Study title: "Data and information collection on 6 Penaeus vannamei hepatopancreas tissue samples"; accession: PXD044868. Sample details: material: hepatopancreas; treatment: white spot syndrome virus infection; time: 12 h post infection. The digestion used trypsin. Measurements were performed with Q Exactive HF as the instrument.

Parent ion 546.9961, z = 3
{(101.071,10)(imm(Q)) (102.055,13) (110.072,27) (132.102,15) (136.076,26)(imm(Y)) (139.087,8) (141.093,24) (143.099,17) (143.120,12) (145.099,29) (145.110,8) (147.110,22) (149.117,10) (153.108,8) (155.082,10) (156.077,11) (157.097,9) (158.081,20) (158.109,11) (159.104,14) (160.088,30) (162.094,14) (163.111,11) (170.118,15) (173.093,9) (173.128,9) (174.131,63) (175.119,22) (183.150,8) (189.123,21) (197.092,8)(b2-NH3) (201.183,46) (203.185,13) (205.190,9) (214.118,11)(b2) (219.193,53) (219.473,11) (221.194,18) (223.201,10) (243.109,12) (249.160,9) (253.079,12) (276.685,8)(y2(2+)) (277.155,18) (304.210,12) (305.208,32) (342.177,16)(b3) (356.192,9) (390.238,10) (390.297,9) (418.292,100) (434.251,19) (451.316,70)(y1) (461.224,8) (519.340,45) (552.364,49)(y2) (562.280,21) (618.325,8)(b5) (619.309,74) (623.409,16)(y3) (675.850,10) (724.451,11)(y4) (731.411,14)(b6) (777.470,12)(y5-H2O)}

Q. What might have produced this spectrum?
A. VNQIYLIATATK(itraq8) - very strong, 99%

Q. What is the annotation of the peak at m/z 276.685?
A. The identity of the m/z 276.685 peak is y2(2+): the last 2 residues (TK), charge 2+.